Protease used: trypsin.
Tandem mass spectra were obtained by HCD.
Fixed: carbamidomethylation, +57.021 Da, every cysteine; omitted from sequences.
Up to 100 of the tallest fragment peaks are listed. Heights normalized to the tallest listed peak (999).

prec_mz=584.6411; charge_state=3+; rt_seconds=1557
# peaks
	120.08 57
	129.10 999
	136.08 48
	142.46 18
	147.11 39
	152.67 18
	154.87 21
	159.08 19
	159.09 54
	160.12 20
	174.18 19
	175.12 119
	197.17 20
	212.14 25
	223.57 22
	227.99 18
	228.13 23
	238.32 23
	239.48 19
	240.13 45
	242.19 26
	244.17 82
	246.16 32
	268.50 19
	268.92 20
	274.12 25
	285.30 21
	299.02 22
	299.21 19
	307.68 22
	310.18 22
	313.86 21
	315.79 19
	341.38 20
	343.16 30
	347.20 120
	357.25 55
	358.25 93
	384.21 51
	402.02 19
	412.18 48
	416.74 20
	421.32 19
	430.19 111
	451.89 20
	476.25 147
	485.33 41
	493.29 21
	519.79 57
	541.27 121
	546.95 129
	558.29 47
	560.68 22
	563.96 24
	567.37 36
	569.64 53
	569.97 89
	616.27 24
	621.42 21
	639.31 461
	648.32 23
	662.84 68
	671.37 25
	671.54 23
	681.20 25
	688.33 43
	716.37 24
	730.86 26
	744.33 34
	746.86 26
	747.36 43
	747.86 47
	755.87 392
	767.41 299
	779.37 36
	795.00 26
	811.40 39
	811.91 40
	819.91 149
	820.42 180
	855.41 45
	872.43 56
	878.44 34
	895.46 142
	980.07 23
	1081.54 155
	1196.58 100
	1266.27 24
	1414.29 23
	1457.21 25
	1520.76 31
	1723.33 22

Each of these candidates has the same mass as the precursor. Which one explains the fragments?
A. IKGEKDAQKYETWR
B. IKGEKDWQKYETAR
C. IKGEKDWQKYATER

The answer is B, IKGEKDWQKYETAR.

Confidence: 0.99
Peak identities:
- 175.12: y1
- 246.16: y2
- 347.20: y3
- 476.25: y4
- 639.31: y5
- 767.41: y6
- 384.21: y6++
- 895.46: y7
- 1081.54: y8
- 541.27: y8++
- 1196.58: y9
- 662.84: y10++
- 755.87: y12++
- 819.91: y13++
- 546.95: y13+++
- 242.19: b2
- 299.21: b3
- 671.37: b6
- 878.44: y7-NH3
- 746.86: y12-H2O++
- 747.36: y12-NH3++
- 811.40: y13-NH3++
- 430.19: internal GEKD
- 136.08: Imm-Y
- 159.09: Imm-W
- 747.86: y12-NH3++ isotope
- 820.42: y13++ isotope